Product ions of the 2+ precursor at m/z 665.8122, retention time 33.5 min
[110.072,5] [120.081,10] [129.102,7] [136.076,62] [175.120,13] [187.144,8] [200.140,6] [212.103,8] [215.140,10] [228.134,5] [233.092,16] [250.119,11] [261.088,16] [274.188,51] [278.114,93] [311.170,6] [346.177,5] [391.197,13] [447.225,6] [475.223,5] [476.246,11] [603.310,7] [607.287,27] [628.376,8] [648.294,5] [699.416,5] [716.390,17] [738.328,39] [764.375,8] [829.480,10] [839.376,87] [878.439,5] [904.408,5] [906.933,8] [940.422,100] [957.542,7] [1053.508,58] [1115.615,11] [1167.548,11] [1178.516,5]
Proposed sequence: YNLTTMMSDVR (prob. 99%)
Precursor mass error: +3.1 ppm | Share of listed intensity explained: 80% | Bond coverage: 9 of 10 | Measured neutral mass: 1329.610 Da
Ion assignments: [(940.422, "y8+"), (278.114, "b2+"), (839.376, "y7+"), (136.076, "imm. Y"), (1053.508, "y9+"), (274.188, "y2+"), (738.328, "y6+"), (607.287, "y5+"), (261.088, "b2-NH3+"), (391.197, "b3+"), (175.120, "y1+"), (476.246, "y4+"), (1167.548, "y10+"), (250.119, "a2+"), (215.140, "LT internal"), (187.144, "LT-CO internal"), (447.225, "LTTM internal"), (200.140, "NL-CO internal"), (475.223, "b4-NH3+"), (228.134, "NL internal")]

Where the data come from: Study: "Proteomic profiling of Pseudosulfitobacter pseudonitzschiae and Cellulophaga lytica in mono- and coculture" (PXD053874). Species listed for the study: Cellulophaga lytica and Pseudosulfitobacter pseudonitzschiae. Conditions of this sample: material: cells from agar colonies; medium: RMAR agar (1.2% agar). Cleaved with trypsin. Recorded with HCD fragmentation (instrument: Orbitrap Exploris 480).